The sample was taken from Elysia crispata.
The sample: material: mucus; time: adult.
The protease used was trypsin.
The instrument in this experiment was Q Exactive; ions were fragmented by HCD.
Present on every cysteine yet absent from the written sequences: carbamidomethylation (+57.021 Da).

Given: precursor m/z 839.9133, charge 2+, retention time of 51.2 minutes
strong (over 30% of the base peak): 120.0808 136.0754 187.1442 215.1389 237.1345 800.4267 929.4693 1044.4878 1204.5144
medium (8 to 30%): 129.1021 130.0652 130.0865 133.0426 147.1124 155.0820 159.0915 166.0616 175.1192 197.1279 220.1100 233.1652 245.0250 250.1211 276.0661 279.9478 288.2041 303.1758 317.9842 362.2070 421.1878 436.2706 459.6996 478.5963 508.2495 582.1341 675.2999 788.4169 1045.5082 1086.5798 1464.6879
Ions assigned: 175.12: y1+ +R, 288.20: y2+ +L, 800.43: y7+, 929.47: y8+ +E, 1044.49: y9+ +D, 1204.51: y10+ +C, 1464.69: y12+ +FL, 215.14: b2+ +TI, 362.21: b3+ +F, 197.13: b2-H2O+, 187.14: a2+, 276.07: internal-CD, 421.19: internal-FLC, 120.08: immonium F, 133.04: immonium C(cam)
First choice: TIFLCDEPATNELR (90%)
Modified residues: only the fixed ones; Molecular formula: C72H115N19O25S; Error: +5.3 ppm; Backbone bonds with an ion: 8 of 13; Source protein: Glucosamine-6-phosphate isomerase (RRG08_039607, A0AAE1DZS0); Observed mass: 1677.812 Da; Order taken from the database: T1-I2, P8-E12